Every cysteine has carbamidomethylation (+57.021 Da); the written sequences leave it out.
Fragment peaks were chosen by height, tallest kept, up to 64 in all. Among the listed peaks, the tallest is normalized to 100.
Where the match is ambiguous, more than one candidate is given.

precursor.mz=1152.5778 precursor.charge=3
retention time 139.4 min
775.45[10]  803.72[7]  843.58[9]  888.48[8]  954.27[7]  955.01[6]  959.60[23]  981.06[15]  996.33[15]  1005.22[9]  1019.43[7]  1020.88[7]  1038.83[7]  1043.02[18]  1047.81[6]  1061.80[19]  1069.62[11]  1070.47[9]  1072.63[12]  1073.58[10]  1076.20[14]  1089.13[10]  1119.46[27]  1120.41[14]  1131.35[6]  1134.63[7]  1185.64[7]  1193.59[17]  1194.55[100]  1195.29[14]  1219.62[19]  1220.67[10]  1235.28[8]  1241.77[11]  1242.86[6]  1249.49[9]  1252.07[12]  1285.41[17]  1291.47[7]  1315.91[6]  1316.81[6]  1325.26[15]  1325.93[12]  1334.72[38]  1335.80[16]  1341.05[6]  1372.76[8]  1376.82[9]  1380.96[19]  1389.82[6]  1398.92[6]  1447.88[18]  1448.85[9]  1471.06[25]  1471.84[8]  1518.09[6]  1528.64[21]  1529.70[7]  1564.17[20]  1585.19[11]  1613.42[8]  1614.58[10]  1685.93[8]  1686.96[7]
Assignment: VMVADYQFDPLK(+8.01)NQITHIDFLAINMSEER(+10.01) - 99%
Elemental formula: C141[13C]12H237N33[15N]6O47S2; Monoisotopic mass: 3454.7020 Da; Explained intensity: 65%; Protein match: Large ribosomal subunit protein bL25 (rplY, Q99WA2); Precursor neutral mass: 3454.712 Da; Residues whose order the peaks leave open: V1-M2, Y6-Q7, P10-L11, K12-I15, T16-H17, N24-R29
Explained peaks: 775.45: y6, 888.48: y7 +I, 959.60: y8 +A, 1072.63: y9 +L, 1219.62: y10 +F, 1334.72: y11 +D, 1447.88: y12 +I, 1685.93: y14 +TH, 843.58: y14^2+, 1089.13: y18^2+, 1194.55: y20^2+ +PL, 1252.07: y21^2+ +D, 1325.26: y22^2+ +F, 1471.06: y24^2+ +YQ, 981.06: y24^3+, 1528.64: y25^2+ +D, 1564.17: y26^2+ +A, 1613.42: y27^2+ +V, 1076.20: y27^3+, 1069.62: b9, 1005.22: b17^2+, 1061.80: b18^2+ +I, 1119.46: b19^2+ +D, 1249.49: b21^2+ +FL, 996.33: b17-H2O^2+, 1070.47: b9 isotope, 1073.58: y9 isotope, 1220.67: y10 isotope, 1335.80: y11 isotope, 1448.85: y12 isotope, 1686.96: y14 isotope

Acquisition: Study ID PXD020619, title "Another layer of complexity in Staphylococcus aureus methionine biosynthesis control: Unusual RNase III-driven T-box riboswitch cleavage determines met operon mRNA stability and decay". Sample organism: Staphylococcus aureus subsp. aureus str. Newman. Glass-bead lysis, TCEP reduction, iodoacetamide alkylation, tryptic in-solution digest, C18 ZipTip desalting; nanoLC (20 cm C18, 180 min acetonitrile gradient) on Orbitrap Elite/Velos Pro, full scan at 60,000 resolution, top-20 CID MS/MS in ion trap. Peptides were produced with trypsin as the protease. The method of fragmentation was CID. The fragment scans are low resolution (about ±0.5 m/z).